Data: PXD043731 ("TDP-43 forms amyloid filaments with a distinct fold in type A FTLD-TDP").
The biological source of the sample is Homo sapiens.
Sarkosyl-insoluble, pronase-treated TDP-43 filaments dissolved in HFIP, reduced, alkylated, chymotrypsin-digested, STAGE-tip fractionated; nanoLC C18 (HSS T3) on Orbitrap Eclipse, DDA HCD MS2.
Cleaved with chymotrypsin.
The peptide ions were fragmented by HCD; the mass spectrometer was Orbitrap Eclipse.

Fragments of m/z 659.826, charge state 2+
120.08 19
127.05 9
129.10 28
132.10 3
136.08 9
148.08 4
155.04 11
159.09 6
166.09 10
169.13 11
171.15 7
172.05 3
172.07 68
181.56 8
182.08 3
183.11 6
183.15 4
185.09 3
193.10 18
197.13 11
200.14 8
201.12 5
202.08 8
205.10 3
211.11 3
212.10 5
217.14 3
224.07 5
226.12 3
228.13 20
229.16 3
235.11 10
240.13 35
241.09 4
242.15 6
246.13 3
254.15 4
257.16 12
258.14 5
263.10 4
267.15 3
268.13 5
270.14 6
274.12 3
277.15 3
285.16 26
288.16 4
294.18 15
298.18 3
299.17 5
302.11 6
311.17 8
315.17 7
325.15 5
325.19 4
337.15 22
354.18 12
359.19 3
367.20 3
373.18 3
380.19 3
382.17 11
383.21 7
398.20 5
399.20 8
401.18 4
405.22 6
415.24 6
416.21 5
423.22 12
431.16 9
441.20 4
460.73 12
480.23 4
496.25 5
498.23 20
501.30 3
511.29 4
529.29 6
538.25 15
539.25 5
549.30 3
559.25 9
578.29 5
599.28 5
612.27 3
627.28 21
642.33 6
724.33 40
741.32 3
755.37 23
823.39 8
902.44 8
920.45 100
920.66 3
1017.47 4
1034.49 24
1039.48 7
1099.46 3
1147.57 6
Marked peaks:
| m/z | ion |
|---|---|
| 120.08 | imm F |
| 148.08 | y1-18 |
| 155.04 | b2-17 |
| 159.09 | imm W |
| 166.09 | y1 |
| 169.13 | int. PV-28 |
| 172.07 | b2 |
| 197.13 | int. PV |
| 200.14 | int. NL-28 |
| 212.10 | int. NP |
| 228.13 | int. NL |
| 240.13 | int. EK-18 |
| 257.16 | a3 |
| 258.14 | int. EK |
| 267.15 | b3-18 |
| 268.13 | b3-17 |
| 277.15 | y2-17 |
| 285.16 | b3 |
| 294.18 | y2 |
| 302.11 | int. WD |
| 311.17 | int. NPV |
| 325.19 | int. LNP |
| 382.17 | b4-17 |
| 383.21 | int. PVW |
| 399.20 | b4 |
| 401.18 | int. VWD |
| 405.22 | y3-18 |
| 423.22 | y3 |
| 431.16 | int. WDE |
| 460.73 | y7(2+) |
| 496.25 | b5 |
| 498.23 | int. PVWD |
| 538.25 | y4 |
| 559.25 | int. WDEK |
| 578.29 | b6-17 |
| 627.28 | int. PVWDE |
| 724.33 | y5 |
| 755.37 | int. PVWDEK |
| 823.39 | y6 |
| 902.44 | y7-18 |
| 920.45 | y7 |
| 1017.47 | y8-17 |
| 1034.49 | y8 |
| 1147.57 | y9 |
Assignment: GNLNPVWDEKF 0.99
Mods: none | Formula: C61H87N15O18 | Monoisotopic mass: 1317.6354 Da | Intensity explained: 67% | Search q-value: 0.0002 | Taxon: Homo sapiens | Precursor neutral mass: 1317.637 Da | Order taken from the database: G1-N2